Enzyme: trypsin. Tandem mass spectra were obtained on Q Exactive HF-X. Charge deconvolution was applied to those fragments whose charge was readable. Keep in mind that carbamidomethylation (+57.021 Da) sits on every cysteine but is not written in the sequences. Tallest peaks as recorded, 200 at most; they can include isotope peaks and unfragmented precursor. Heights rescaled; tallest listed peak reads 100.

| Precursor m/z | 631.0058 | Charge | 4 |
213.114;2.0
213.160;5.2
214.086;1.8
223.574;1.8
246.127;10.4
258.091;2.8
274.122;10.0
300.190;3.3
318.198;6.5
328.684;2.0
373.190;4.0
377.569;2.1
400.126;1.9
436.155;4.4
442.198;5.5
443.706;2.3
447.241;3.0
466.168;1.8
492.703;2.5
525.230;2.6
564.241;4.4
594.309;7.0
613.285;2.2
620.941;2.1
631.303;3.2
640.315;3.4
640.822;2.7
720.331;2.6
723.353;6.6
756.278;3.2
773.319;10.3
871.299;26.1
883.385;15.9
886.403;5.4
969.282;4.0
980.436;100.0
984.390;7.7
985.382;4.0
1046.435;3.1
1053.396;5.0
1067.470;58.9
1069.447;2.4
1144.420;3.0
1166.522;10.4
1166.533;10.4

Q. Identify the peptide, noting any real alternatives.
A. S(ph)AS(ph)PHDVDLCLVSPCEFEHR(+6), probability 99%

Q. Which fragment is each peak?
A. 318.198: y2; 447.241: y3; 594.309: y4; 723.353: y5; 883.385: y6; 442.198: y6(2+); 980.436: y7; 1067.470: y8; 1166.533: y9; 640.315: y10(2+); 720.331: y11(2+); 969.282: b8; 300.190: y2-H2O; 525.230: y8-H2O(2+); 756.278: b7-H3PO4; 871.299: b8-H3PO4; 436.155: b8-H3PO4(2+); 984.390: b9-H3PO4; 1144.420: b10-H3PO4; 213.160: internal LV; 246.127: internal LC-CO; 258.091: internal PC; 274.122: internal LC; 373.190: internal CLV; 564.241: internal PHDVD; 640.822: y10(2+)+i

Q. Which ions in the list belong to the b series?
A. b8.

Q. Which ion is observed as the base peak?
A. m/z 980.436 is y7: the last 7 residues (PCEFEHR), charge 1+.

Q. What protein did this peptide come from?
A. Microtubule-associated protein 1S (MAP1S, Q66K74), residues 729 to 748.